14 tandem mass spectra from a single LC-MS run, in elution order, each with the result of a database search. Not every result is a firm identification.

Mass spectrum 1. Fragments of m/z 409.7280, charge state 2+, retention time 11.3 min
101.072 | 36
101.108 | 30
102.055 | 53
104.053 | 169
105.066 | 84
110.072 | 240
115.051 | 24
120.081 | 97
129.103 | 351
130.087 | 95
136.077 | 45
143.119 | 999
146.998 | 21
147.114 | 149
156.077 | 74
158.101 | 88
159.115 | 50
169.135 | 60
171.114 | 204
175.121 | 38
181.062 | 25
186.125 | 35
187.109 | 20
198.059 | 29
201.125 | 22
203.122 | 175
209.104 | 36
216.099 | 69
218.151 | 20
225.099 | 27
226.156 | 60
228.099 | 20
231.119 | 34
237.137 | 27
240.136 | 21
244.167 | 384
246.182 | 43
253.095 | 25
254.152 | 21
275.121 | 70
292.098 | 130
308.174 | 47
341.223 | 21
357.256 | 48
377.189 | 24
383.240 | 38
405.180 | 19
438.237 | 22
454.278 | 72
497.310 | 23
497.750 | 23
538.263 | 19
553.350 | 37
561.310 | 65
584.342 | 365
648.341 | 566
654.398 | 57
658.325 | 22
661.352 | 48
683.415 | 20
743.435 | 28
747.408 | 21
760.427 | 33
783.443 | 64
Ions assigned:
  147.114 y1 +K
  244.167 y2 +P
  357.256 y3 +L
  561.310 y5 +GM(ox)
  648.341 y6 +S
  747.408 y7 +V
  171.114 b2 +AV
  129.103 y1-H2O
  130.087 y1-NH3
  226.156 y2-H2O
  497.310 y5-CH4SO
  584.342 y6-CH4SO
  683.415 y7-CH4SO
  240.136 b3-H2O
  143.119 a2
  159.115 int VS-CO
  187.109 int VS
  292.098 int SGM(ox)
  405.180 int SGM(ox)L
  101.108 Imm-K
  104.053 Imm-M
Top candidate: AVSGM(ox)LPK - almost certain, 99%
Modifications: oxidation on M5
Monoisotopic mass: 817.4368 Da
Precursor error: +5.7 ppm
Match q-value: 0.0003
Looks chimeric with: MVSQETVAHVK/3 at m/z 410.22, with b2 231.119, y2 246.182, y3 383.240, y4 454.278, y5 553.350, y6 654.398, y7 783.443

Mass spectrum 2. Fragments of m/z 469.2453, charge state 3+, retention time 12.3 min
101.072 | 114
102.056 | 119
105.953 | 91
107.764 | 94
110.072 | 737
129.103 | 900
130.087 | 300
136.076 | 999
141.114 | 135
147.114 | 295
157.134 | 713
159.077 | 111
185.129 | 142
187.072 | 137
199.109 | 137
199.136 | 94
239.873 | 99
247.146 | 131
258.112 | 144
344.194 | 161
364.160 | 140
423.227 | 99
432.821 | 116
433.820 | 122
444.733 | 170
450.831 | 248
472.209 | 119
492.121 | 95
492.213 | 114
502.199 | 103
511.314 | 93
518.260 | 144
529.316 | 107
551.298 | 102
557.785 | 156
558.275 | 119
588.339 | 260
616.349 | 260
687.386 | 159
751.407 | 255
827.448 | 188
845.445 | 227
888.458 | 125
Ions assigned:
  147.114 y1 +K
  588.339 y5
  751.407 y6 +Y
  888.458 y7 +H
  444.733 y7 2+
  557.785 y9 2+ +PE
  518.260 b4
  129.103 y1-H2O
  130.087 y1-NH3
  492.213 int YAEQ
  101.072 Imm-Q
  102.056 Imm-E
  110.072 Imm-H
  136.076 Imm-Y
Top candidate: KYPEHYAEQLK - almost certain, 99%
Modifications: none
Monoisotopic mass: 1404.7038 Da
Precursor error: +7.3 ppm
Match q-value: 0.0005

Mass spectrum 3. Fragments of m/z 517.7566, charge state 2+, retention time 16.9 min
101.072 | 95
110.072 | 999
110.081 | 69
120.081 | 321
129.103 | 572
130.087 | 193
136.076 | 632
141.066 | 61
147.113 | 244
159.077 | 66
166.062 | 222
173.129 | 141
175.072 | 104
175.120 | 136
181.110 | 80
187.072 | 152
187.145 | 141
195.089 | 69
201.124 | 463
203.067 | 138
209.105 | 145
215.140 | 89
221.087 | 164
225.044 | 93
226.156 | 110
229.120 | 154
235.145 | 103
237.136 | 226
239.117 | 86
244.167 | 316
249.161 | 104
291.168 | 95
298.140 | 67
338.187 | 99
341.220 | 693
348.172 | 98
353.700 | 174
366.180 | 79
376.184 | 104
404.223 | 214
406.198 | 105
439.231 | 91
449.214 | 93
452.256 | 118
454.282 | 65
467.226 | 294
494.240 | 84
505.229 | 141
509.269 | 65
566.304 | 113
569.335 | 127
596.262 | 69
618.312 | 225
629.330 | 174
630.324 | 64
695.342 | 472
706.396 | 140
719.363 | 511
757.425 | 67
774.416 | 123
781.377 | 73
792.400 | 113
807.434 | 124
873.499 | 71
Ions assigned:
  147.113 y1 +K
  376.184 y3 +ND
  505.229 y4 +E
  618.312 y5 +I
  719.363 y6 +T
  203.067 b2 +DS
  129.103 y1-H2O
  130.087 y1-NH3
  298.140 b3-H2O
  175.072 a2
Top candidate: DSITIENDK - highly likely, 90%
Modifications: none
Monoisotopic mass: 1033.4928 Da
Precursor error: +5.7 ppm
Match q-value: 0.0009
Looks chimeric with: DLTHVEPPK/2 at m/z 518.28, with b2 229.120, y2 244.167, y3 341.220, b4 467.226, y5 569.335, b6 695.342, y6 706.396, y7 807.434

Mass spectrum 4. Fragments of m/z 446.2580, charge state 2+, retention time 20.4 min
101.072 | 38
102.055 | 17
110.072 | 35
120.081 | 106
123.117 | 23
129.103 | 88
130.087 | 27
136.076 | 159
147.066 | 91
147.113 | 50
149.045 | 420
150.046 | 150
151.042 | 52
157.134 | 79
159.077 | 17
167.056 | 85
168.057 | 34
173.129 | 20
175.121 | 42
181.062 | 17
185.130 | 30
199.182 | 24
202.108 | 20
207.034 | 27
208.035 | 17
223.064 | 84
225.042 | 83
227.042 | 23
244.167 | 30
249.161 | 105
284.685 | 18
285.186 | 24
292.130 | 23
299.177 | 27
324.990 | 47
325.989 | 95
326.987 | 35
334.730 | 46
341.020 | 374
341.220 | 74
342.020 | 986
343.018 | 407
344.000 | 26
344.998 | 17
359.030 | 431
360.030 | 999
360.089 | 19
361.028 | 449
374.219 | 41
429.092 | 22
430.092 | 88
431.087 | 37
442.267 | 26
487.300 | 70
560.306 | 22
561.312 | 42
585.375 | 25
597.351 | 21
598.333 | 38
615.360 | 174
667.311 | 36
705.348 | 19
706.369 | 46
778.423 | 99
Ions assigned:
  175.121 y1 +R
  374.219 y3 +AQ
  487.300 y4 +L
  615.360 y5 +Q
  778.423 y6 +Y
  598.333 y5-NH3
  249.161 a2
  101.072 Imm-Q
  136.076 Imm-Y
Top candidate: IYQLAQR - highly likely, 90%
Modifications: none
Monoisotopic mass: 890.4974 Da
Precursor error: +4.5 ppm
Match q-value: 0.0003

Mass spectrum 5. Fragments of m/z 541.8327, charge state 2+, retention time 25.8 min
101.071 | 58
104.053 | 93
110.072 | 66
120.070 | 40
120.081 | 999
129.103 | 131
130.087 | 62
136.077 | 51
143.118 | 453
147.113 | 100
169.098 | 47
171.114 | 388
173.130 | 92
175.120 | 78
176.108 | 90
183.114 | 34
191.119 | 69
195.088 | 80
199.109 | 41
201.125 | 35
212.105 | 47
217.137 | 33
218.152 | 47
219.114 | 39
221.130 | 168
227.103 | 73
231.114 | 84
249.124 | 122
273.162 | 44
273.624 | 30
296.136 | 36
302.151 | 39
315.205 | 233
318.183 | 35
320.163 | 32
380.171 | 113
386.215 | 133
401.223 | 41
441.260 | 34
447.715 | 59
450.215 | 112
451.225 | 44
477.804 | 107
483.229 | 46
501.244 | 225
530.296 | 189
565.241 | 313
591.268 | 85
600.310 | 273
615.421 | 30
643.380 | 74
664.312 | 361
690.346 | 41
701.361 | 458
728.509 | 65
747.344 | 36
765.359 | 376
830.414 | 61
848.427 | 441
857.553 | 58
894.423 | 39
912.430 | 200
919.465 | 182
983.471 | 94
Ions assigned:
  147.113 y1 +K
  615.421 y5
  728.509 y6 +L
  857.553 y7 +E
  477.804 y8 2+ +P
  129.103 y1-H2O
  130.087 y1-NH3
  101.071 a2
Top candidate: GAPELLLNKK - highly likely, 90%
Modifications: none
Monoisotopic mass: 1081.6495 Da
Precursor error: +1.2 ppm
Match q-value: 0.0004

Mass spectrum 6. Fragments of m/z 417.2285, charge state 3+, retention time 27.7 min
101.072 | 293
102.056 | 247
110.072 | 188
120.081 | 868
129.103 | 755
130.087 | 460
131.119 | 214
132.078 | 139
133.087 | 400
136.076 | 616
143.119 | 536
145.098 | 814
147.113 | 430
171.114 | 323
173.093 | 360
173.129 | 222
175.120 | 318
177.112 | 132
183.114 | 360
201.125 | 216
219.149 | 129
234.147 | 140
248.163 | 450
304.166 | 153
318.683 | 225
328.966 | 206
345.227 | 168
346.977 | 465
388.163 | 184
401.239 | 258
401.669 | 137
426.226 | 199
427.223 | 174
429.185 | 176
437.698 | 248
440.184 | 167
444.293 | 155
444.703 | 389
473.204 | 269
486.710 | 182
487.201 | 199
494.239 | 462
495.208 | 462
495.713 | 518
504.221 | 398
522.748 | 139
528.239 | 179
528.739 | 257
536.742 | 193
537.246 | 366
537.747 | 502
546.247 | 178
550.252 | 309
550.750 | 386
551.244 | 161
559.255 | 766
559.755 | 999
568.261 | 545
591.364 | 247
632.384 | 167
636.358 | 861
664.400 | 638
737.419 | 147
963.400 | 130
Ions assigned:
  175.120 y1 +R
  426.226 y3 +HN
  636.358 y5 +PL
  318.683 y5 2+
  737.419 y6 +T
  171.114 b2 +LG
  143.119 a2
  110.072 Imm-H
Top candidate: LGLNDTPLHNR - highly likely, 90%
Modifications: none
Monoisotopic mass: 1248.6575 Da
Precursor error: +4.9 ppm
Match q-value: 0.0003

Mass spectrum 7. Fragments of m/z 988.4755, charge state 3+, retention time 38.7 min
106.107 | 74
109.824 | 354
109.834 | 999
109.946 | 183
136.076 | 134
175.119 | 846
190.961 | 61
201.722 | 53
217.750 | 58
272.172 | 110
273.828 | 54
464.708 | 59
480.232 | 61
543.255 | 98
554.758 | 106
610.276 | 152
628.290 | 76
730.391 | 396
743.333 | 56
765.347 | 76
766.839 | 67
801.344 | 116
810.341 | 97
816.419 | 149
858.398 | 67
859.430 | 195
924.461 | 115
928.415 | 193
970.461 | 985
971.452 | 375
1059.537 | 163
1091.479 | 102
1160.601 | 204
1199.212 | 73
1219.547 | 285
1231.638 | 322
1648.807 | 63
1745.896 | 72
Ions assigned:
  175.119 y1 +R
  272.172 y2 +P
  816.419 y7
  1059.537 y10 +GSV
  1160.601 y11 +T
  1231.638 y12 +A
  480.232 b4
  765.347 b7 +PGM
  928.415 b8 +Y
  464.708 b8 2+
  1091.479 b9 +Y
  1219.547 b10 +Q
  610.276 b10 2+
  766.839 b13 2+ +PSE
  810.341 b14 2+ +S
  801.344 b14-H2O 2+
  136.076 Imm-Y
Top candidate: HRDAPGMYYQPSESIATGSVNSETIPR - almost certain, 99%
Modifications: none
Monoisotopic mass: 2962.3879 Da
Precursor error: +5.6 ppm
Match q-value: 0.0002

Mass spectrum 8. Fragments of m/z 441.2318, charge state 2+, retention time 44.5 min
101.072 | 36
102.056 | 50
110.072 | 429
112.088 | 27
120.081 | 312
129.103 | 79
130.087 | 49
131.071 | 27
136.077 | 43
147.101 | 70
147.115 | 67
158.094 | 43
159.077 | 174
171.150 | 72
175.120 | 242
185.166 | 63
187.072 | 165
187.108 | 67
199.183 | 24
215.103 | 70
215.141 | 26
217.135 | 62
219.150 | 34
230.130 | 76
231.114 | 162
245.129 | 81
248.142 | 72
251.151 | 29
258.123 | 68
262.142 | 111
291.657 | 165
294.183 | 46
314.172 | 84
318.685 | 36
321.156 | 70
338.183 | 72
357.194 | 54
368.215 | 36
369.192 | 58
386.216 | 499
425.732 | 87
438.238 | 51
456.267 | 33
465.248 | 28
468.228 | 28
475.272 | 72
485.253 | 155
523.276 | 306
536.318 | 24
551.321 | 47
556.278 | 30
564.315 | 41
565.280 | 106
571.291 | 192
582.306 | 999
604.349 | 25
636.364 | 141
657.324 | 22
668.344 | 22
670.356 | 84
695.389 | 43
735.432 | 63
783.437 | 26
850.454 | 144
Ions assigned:
  175.120 y1 +R
  338.183 y2 +Y
  485.253 y3 +F
  582.306 y4 +P
  291.657 y4 2+
  695.389 y5 +I
  187.072 b2 +DA
  158.094 y1-NH3
  321.156 y2-NH3
  468.228 y3-NH3
  565.280 y4-NH3
  159.077 a2
  112.088 Imm-R-NH3
  120.081 Imm-F
  136.077 Imm-Y
Top candidate: DAIPFYR - almost certain, 99%
Modifications: none
Monoisotopic mass: 880.4443 Da
Precursor error: +5.4 ppm
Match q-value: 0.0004

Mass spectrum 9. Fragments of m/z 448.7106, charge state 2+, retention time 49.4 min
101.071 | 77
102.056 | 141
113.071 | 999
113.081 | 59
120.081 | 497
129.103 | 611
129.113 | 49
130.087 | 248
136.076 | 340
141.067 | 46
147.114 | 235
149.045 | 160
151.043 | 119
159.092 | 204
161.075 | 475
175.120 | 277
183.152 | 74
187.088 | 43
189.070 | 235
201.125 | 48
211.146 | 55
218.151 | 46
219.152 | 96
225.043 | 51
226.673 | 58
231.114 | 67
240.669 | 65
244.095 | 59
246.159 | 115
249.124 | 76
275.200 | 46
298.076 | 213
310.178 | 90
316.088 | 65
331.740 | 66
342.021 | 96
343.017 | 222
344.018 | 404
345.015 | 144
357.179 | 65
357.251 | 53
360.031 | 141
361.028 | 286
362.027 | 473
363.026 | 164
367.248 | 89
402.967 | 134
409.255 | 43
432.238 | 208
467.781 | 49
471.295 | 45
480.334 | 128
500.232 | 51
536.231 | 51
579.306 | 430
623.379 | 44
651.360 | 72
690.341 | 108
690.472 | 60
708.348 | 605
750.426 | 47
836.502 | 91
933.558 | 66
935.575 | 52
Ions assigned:
  175.120 y1 +R
  246.159 y2 +A
  432.238 y3 +W
  579.306 y4 +F
  708.348 y5 +E
  189.070 b2 +GM
  690.341 y5-H2O
  161.075 a2
  102.056 Imm-E
  120.081 Imm-F
  129.113 Imm-R
  159.092 Imm-W
Top candidate: GMEFWAR - almost certain, 99%
Modifications: none
Monoisotopic mass: 895.4011 Da
Precursor error: +6.2 ppm
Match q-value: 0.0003

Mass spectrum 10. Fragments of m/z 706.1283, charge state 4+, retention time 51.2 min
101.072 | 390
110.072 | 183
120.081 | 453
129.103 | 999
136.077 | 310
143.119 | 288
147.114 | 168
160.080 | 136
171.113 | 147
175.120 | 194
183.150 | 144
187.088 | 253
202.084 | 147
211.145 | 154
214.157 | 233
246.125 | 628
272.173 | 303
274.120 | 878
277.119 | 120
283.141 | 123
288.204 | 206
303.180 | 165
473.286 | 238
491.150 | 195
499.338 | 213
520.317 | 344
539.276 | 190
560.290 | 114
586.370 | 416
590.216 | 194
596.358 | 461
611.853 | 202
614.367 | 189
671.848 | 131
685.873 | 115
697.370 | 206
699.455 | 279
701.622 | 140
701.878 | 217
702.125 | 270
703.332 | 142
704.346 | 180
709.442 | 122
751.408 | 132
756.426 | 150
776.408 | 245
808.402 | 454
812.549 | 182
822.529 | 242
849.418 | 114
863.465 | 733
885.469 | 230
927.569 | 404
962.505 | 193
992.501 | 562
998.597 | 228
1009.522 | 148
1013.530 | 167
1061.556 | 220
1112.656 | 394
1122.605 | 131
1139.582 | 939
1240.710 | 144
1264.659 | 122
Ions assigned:
  175.120 y1 +R
  272.173 y2 +P
  499.338 y4 +KV
  614.367 y5 +D
  703.332 y12 2+
  808.402 y14 2+ +PL
  539.276 y14 3+
  751.408 b7
  596.358 y5-H2O
  776.408 y14-CH4SO 2+
  849.418 b8-NH3
  962.505 b9-NH3
  1061.556 b10-NH3
  101.072 a1
  214.157 a2
  701.622 p-H2O 4+
  701.878 p-NH3 4+
  110.072 Imm-H
  702.125 p-NH3 4+ isotope
Top candidate: QILSHATDLVKPLAEESM(ox)EVDKVPR - highly likely, 90%
Modifications: oxidation on M18
Monoisotopic mass: 2820.4691 Da
Precursor error: +5.3 ppm
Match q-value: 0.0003

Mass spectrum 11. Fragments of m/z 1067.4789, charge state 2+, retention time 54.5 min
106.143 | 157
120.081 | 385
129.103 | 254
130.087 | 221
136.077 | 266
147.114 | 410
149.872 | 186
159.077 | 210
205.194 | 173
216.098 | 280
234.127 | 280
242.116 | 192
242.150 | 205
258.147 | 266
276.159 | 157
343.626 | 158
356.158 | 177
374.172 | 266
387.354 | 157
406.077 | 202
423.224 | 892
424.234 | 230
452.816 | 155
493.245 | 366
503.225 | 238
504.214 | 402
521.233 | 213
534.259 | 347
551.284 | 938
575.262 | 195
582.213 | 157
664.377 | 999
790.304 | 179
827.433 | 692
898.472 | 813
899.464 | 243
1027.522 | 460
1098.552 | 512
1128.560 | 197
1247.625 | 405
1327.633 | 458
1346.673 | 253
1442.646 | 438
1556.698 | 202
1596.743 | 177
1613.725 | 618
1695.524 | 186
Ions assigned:
  147.114 y1 +K
  276.159 y2 +E
  423.224 y3 +F
  551.284 y4 +Q
  664.377 y5 +L
  827.433 y6 +Y
  898.472 y7 +A
  1027.522 y8 +E
  1098.552 y9 +A
  1327.633 y11 +ND
  1442.646 y12 +D
  1556.698 y13 +N
  1613.725 y14 +G
  159.077 b2 +TG
  374.172 b4 +TN
  521.233 b5 +F
  129.103 y1-H2O
  130.087 y1-NH3
  258.147 y2-H2O
  534.259 y4-NH3
  242.116 b3-H2O
  356.158 b4-H2O
  503.225 b5-H2O
  504.214 b5-NH3
  790.304 b8-NH3
  493.245 a5
  216.098 int TN
  242.150 int LQ
  120.081 Imm-F
  136.077 Imm-Y
Top candidate: TGTNFGNDNDAEAYLQFEK - almost certain, 99%
Modifications: none
Monoisotopic mass: 2132.9287 Da
Precursor error: +6.8 ppm
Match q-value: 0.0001

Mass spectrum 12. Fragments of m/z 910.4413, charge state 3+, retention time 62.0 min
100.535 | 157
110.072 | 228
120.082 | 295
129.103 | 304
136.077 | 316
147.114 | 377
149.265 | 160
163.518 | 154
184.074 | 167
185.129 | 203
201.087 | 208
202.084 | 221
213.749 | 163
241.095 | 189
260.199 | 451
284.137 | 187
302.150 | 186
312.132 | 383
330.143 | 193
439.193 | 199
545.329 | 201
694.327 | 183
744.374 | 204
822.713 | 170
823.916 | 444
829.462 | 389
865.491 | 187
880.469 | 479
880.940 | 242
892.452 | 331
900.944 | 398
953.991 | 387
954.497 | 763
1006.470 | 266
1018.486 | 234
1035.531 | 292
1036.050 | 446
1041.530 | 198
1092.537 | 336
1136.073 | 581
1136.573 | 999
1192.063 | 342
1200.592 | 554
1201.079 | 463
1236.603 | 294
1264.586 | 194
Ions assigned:
  147.114 y1 +K
  260.199 y2 +L
  545.329 y5 +IGD
  829.462 y7 +HF
  1041.530 y9 +PD
  823.916 y14 2+
  880.469 y15 2+ +I
  953.991 y16 2+ +F
  1035.531 y17 2+ +Y
  1092.537 y18 2+ +N
  1136.073 y19 2+ +S
  1200.592 y20 2+ +E
  202.084 b3 +GGS
  330.143 b5 +GA
  129.103 y1-H2O
  1192.063 y20-NH3 2+
  184.074 b3-H2O
  241.095 b4-H2O
  312.132 b5-H2O
  302.150 a5
  201.087 int AE
  110.072 Imm-H
  120.082 Imm-F
  136.077 Imm-Y
  954.497 y16 2+ isotope
  1136.573 y19 2+ isotope
Top candidate: GGSGAESNYFINFSTRPDHFIGDLK - almost certain, 99%
Modifications: none
Monoisotopic mass: 2728.2881 Da
Precursor error: +5.1 ppm
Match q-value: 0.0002

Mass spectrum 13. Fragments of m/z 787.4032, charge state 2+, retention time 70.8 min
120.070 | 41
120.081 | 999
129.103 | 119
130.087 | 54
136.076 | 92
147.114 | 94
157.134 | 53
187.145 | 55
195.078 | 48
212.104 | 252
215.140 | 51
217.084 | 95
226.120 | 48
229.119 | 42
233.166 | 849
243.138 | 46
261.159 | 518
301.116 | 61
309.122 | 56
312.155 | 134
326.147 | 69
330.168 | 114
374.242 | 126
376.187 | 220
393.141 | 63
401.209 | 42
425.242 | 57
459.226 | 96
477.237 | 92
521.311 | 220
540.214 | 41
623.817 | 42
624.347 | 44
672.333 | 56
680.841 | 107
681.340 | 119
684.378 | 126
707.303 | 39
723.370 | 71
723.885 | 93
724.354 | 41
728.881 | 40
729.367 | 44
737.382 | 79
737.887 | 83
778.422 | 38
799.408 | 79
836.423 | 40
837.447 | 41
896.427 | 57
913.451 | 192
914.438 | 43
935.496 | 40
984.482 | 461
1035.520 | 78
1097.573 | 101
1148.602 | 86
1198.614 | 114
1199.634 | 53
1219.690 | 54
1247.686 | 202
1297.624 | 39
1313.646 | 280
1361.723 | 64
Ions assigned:
  147.114 y1 +K
  374.242 y3 +LN
  521.311 y4 +F
  684.378 y5 +Y
  799.408 y6 +D
  913.451 y7 +N
  984.482 y8 +A
  1097.573 y9 +L
  1198.614 y10 +T
  261.159 b2 +FL
  376.187 b3 +D
  477.237 b4 +T
  1313.646 b11
  129.103 y1-H2O
  130.087 y1-NH3
  896.427 y7-NH3
  459.226 b4-H2O
  233.166 a2
  187.145 int TL-CO
  215.140 int TL
  217.084 int DT
  229.119 int LD
  301.116 int AND
  312.155 int LDT-H2O
  330.168 int LDT
  393.141 int NDY
  540.214 int NDYF
  120.081 Imm-F
  136.076 Imm-Y
Top candidate: FLDTLANDYFLNK - almost certain, 99%
Modifications: none
Monoisotopic mass: 1572.7824 Da
Precursor error: +6.0 ppm
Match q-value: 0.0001

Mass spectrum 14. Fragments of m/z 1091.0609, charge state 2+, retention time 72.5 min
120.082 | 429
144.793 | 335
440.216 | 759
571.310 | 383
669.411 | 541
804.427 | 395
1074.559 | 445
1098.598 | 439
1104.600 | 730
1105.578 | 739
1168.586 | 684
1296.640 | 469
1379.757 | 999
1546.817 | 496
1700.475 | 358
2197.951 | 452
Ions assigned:
  804.427 y7
  1168.586 y10 +SNY
  1296.640 y11 +Q
  571.310 b6
  440.216 b5-H2O
Top candidate: DAVTALNSLQSNYANIM(ox)AIR - about even, 60%; alternatively something else - about even, 40%

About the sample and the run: The sample was taken from Saccharomyces cerevisiae. Experimental condition: material: mitochondria; genotype: fmp40 deletion; method: Orbitrap Exploris 480, DDA positive mode. Protein digestion was performed with trypsin. The peptide ions were fragmented by HCD.